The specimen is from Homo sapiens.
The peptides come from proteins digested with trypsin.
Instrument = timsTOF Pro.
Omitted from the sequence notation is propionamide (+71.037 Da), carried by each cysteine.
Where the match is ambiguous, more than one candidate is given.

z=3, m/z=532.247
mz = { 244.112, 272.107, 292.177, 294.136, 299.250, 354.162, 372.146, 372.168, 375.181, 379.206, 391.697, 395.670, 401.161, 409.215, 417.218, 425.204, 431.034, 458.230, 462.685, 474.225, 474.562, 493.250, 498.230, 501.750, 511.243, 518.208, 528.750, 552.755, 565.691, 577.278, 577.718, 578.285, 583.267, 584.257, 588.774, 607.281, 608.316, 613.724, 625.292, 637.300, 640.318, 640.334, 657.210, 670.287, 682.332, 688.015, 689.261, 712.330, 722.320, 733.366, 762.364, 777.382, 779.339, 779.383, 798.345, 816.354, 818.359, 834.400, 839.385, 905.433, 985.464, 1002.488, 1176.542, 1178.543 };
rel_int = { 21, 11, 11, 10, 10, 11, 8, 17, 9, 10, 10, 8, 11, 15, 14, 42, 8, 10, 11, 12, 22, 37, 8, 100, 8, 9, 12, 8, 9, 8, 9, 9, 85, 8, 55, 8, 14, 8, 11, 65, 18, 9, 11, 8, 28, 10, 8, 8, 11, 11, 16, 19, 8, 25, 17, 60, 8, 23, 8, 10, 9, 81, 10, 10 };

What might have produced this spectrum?
SFHVEDTPVCFSR
Match confidence: 0.99

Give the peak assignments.
y4 (583.267), b7 (816.354), y5 (682.332), y6 (779.383), b3 (372.168), b7-H2O (798.345), y6-NH3 (762.364), y3 (409.215), b3-H2O (354.162), y8²⁺ (498.230)